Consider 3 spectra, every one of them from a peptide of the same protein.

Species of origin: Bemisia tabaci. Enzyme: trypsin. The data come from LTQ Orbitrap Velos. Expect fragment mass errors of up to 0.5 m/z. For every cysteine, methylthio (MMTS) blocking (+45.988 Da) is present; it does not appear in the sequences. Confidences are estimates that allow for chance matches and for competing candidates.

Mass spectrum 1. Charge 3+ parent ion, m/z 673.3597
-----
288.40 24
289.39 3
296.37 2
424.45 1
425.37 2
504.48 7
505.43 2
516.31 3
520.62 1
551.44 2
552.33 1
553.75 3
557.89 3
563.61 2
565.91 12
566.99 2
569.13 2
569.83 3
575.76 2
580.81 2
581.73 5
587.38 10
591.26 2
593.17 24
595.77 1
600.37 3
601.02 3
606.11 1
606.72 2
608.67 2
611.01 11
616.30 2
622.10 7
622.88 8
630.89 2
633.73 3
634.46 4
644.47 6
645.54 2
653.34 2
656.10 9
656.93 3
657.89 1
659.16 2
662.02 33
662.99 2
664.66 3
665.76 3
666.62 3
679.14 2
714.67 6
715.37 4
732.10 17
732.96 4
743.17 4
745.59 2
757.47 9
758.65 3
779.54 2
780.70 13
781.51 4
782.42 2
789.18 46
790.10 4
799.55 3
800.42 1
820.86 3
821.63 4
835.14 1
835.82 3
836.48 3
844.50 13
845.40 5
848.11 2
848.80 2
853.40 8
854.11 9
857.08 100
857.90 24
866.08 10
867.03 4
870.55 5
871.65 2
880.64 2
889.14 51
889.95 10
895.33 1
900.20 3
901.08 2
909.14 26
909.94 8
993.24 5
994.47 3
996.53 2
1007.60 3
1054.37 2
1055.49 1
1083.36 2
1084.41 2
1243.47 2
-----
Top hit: QIAENNQNVHIIQIDLR (0.90)
Matched peaks: y2 288.40, y4 516.31, y5 644.47, y6 757.47, y7 870.55, y8 1007.60, y8++ 504.48, y10++ 611.01, y12++ 732.10, y13++ 789.18, y15++ 889.14, y15+++ 593.17, b15++ 866.08, y14-H2O++ 844.50, b10-H2O++ 565.91, b15-H2O++ 857.08, y15-H2O+++ or y15-NH3+++ 587.38, y5 M+1 645.54, y6 M+1 758.65, y7 M+1 871.65

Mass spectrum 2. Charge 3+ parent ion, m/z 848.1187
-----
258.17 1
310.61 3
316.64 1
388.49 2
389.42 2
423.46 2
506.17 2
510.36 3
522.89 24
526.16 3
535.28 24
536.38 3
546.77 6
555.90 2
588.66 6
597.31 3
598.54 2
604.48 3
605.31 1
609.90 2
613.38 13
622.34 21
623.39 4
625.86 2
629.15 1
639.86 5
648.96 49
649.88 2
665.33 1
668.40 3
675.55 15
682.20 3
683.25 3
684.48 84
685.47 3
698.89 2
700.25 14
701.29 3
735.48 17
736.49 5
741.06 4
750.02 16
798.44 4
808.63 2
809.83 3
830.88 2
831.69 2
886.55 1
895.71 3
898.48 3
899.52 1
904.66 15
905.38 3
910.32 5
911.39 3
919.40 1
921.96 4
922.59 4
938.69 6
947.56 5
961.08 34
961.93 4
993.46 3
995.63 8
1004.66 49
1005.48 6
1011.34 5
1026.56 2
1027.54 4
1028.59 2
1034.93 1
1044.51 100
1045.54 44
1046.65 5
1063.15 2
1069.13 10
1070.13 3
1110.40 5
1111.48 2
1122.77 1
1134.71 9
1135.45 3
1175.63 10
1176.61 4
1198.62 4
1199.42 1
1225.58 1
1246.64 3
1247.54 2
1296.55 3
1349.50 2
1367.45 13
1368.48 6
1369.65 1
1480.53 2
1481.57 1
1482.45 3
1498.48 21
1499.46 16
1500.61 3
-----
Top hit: TAMGGPNAPLTVDAAMPVLISFLQK (0.99)
Matched peaks: y4 535.28, y5 622.34, y6 735.48, y8 947.56, y9 1044.51, y9++ 522.89, y10 1175.63, y11 1246.64, y17++ 921.96, b8 700.25, b10 910.32, b11 1011.34, b12 1110.40, b13 1225.58, b13++ 613.38, b14 1296.55, b14++ 648.96, b15 1367.45, b15++ 684.48, b16 1498.48, b16++ 750.02, b17++ 798.44, b19++ 904.66, b20++ 961.08, b21++ 1004.66, b23++ 1134.71, b24++ 1198.62, y9-NH3 1027.54, b8-H2O 682.20, b11-H2O 993.46, b15-H2O++ 675.55, b22-H2O++ 1069.13, y4 M+1 536.38, y5 M+1 623.39, b8 M+1 701.29, y6 M+1 736.49, b10 M+1 911.39, y9-NH3 M+1 1028.59, y9 M+1 1045.54, b12 M+1 1111.48, y10 M+1 1176.61, y11 M+1 1247.54, b15 M+1 1368.48, b16 M+1 1499.46

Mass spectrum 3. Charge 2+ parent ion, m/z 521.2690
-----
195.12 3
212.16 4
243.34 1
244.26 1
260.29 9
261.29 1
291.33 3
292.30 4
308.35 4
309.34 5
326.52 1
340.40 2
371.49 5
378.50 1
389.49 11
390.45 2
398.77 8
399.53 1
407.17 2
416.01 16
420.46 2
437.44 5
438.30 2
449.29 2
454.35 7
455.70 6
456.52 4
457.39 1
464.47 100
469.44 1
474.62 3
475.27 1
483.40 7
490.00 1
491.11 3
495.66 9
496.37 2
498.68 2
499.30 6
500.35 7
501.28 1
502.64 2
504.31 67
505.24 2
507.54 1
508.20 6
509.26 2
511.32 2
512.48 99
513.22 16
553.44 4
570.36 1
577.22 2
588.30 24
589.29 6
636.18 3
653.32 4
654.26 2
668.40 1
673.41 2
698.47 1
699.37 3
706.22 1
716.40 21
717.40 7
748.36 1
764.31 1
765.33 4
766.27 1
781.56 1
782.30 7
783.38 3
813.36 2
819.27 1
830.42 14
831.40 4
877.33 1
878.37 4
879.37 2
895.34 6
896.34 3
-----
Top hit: NPNQAQELK (0.99)
Matched peaks: y2 260.29, y3 389.49, y5 588.30, y6 716.40, y7 830.42, y7++ 416.01, y8++ 464.47, b2 212.16, b4 454.35, b6 653.32, b7 782.30, b8 895.34, y4-H2O 499.30, y4-NH3 500.35, y6-NH3 699.37, y7-NH3 813.36, b2-NH3 195.12, b5-NH3 508.20, b6-NH3 636.18, b7-NH3 765.33, b8-NH3 878.37, parent-H2O++ 512.48, parent-NH3++ 513.22, y3 M+1 390.45, y4-NH3 M+1 501.28, b5-NH3 M+1 509.26, y5 M+1 589.29, b6 M+1 654.26, y6 M+1 717.40, b7-NH3 M+1 766.27, b7 M+1 783.38, y7 M+1 831.40, b8-NH3 M+1 879.37, b8 M+1 896.34

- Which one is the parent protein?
  C-factor (BEMITA_LOCUS12832, A0A9P0ANV5).

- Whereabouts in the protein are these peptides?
  NPNQAQELK (37-45), QIAENNQNVHIIQIDLR (46-62), TAMGGPNAPLTVDAAMPVLISFLQK (204-228).

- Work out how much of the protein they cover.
  The peptides cover 51 of the 247 residues, i.e. 21%.